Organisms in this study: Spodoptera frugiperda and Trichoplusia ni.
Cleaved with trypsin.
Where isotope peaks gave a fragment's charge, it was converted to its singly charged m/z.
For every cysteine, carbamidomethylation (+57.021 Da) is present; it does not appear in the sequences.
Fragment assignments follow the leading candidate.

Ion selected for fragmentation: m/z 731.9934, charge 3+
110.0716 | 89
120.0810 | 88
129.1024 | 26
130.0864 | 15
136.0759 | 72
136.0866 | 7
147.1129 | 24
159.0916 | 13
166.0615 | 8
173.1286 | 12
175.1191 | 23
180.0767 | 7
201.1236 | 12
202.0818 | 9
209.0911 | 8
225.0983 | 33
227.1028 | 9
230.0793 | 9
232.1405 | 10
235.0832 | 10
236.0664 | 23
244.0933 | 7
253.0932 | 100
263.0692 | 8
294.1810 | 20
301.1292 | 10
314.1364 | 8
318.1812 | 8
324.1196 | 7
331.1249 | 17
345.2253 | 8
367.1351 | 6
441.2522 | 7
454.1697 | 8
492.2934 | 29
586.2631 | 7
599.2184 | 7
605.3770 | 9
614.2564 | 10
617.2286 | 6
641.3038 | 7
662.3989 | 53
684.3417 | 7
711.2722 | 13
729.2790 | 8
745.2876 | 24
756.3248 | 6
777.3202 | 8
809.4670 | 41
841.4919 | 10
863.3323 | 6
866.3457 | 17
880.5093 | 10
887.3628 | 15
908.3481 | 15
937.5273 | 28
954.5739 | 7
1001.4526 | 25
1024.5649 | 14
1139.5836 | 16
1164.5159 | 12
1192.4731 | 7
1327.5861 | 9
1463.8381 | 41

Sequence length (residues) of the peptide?
Residues: 19.

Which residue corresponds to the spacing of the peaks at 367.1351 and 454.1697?
The gap is 87.0346, which matches serine (S), residue mass 87.0320.

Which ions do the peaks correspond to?
175.1191: y1; 232.1405: y2; 345.2253: y3; 492.2934: y4; 605.3770: y5; 662.3989: y6; 809.4670: y7; 880.5093: y8; 937.5273: y9; 1024.5649: y10; 1139.5836: y11; 230.0793: b2; 367.1351: b3; 454.1697: b4; 617.2286: b5; 745.2876: b6; 908.3481: b7; 599.2184: b5-H2O; 202.0818: a2; 225.0983: internal HS; 253.0932: internal DH; 263.0692: internal M[+15.9949]D; 318.1812: internal FGI; 331.1249: internal DSGA; 110.0716: H immonium; 120.0810: F immonium; 136.0759: Y immonium

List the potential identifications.
NDHSYQYM[+15.9949]DSGAFGIFLGR [secure]

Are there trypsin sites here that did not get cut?
Missed cleavages: none.

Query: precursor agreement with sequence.
Taking 731.9935 as the calculated m/z, the error equals -0.1 ppm.